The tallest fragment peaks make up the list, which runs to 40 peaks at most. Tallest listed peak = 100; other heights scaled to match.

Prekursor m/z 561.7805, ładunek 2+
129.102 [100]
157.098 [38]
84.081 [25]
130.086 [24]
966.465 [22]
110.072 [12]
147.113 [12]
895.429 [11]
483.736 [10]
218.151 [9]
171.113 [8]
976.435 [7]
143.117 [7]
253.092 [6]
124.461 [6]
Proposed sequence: GVAYDRNEAK [highly likely, 90%]
Modifications: none; Chemical formula: C47H75N15O17; Bond coverage: 4 of 9; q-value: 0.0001; Protein: Aspartokinase (MXAN_3466, Q1D6R0); Residues: 254-263; Organism: Myxococcus xanthus; Measured neutral mass: 1121.546 Da
Fragment annotation: y1 147.113; y2 218.151; y7 895.429; y8 966.465; y8²⁺ 483.736; b2 157.098; y1-NH3 130.086; a2 129.102; int. VA-CO 143.117; int. VA 171.113; Imm-K-NH3 84.081

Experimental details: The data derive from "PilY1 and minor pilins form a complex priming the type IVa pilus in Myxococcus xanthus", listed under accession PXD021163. Material from Myxococcus xanthus DK 1622 was analysed. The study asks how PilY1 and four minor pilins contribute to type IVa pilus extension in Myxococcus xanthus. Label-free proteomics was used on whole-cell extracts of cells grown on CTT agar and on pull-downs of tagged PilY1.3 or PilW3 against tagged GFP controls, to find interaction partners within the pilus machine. The sample: strain: DK1622 derivative. The protein sample was treated with trypsin for digestion. Instrument | Q Exactive.